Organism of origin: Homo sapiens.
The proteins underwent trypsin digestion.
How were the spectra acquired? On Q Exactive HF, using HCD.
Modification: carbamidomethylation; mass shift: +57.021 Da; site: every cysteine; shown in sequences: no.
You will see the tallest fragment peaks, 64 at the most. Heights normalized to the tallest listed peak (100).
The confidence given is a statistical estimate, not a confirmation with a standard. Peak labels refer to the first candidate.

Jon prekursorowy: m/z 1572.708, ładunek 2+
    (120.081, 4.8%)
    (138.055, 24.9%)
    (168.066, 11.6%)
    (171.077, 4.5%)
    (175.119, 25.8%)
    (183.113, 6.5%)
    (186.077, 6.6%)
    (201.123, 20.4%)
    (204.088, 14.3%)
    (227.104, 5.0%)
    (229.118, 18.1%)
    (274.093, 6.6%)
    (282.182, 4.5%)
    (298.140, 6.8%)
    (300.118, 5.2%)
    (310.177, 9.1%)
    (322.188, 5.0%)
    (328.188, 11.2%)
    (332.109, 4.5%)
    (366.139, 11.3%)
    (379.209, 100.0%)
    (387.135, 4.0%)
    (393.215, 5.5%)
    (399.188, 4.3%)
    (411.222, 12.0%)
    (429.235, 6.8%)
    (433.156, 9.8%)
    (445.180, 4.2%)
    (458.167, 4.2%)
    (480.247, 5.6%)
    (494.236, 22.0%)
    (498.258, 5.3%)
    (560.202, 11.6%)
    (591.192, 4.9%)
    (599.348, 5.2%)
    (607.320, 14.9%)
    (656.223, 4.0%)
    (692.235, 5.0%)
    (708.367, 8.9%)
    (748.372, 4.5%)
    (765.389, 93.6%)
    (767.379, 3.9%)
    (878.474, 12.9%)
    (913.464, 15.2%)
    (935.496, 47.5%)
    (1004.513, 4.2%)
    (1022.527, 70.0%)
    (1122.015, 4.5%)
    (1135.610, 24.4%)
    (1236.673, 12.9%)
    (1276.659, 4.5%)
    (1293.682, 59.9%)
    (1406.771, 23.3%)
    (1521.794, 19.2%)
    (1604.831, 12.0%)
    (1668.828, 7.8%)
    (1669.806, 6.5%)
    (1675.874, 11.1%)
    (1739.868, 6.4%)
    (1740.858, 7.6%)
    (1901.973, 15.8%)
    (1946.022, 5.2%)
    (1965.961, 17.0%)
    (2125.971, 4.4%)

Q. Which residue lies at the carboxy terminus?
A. Arginine (R).

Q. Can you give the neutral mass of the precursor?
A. 3143.401 Da, from (m/z − 1.00728) × 2.

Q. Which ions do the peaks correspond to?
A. 120.081 -> immonium F; 175.119 -> y1; 201.123 -> a2; 227.104 -> int. PE; 229.118 -> b2; 298.140 -> int. PEA; 310.177 -> b3-18; 322.188 -> y2; 328.188 -> b3; 332.109 -> int. SED; 379.209 -> y3; 387.135 -> int. CPE; 411.222 -> b4-18; 429.235 -> b4; 433.156 -> int. TSED; 458.167 -> int. CPEA; 494.236 -> y4; 498.258 -> b5-18; 560.202 -> int. PEAM[+15.9949]D; 607.320 -> y5; 708.367 -> y6; 765.389 -> y7; 878.474 -> y8; 935.496 -> y9; 1004.513 -> y10-18; 1022.527 -> y10; 1135.610 -> y11; 1276.659 -> y13-17; 1293.682 -> y13; 1406.771 -> y14; 1521.794 -> y15; 1604.831 -> y16-64; 1668.828 -> y16; 1675.874 -> y17-64; 1739.868 -> y17; 1740.858 -> y17 isotope; 1901.973 -> y19-64; 1965.961 -> y19

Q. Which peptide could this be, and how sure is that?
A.
1) EVVTSEDGSDCPEAM[+15.9949]DLGTLSGIGTLDGFR	confident, 99%